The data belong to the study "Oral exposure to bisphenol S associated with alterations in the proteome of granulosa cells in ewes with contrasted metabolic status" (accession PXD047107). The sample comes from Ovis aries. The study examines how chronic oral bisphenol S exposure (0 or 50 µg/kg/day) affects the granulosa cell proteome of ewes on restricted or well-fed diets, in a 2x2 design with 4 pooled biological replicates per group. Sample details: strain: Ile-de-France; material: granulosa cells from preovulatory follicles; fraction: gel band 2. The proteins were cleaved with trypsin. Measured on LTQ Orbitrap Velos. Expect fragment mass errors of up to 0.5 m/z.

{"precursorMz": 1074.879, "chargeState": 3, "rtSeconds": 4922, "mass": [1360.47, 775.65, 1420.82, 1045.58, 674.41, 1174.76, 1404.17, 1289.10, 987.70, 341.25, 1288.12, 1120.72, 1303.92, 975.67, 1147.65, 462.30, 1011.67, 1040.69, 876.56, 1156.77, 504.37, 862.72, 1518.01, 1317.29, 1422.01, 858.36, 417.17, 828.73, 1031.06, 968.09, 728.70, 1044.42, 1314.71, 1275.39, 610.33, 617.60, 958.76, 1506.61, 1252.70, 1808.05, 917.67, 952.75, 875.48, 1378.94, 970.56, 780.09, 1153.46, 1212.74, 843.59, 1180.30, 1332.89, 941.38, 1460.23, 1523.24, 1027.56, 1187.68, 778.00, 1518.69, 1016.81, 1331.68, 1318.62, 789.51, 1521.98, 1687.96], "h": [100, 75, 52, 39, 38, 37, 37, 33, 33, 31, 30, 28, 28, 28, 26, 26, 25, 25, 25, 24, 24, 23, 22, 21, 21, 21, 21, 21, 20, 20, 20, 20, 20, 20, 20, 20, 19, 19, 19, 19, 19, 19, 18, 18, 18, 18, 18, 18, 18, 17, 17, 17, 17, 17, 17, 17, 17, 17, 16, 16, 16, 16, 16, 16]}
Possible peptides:
1. DLVVTQVVHGAALDVDEEGTEGAAATGISIER, probability 90%
Theoretical neutral mass: 3221.6052 Da | Intensity explained: 36% | Bond coverage: 11 of 31 | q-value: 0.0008 | Protein match: Uncharacterized protein (LOC101116892, A0AC11BCX1) | Residues: 404-435
Assignments:
504.37	y4
617.60	y5
674.41	y6
775.65	y7
917.67	y9
1045.58	y11
1174.76	y12
1332.89	y14
1518.01	b15
1360.47	b28 2+
1404.17	b29 2+
1460.23	b30 2+
1156.77	y12-H2O
1314.71	y14-H2O
1687.96	y17-H2O
1180.30	b24-H2O 2+
1275.39	b26 2+ or y26-H2O 2+
1303.92	b13 or b27 2+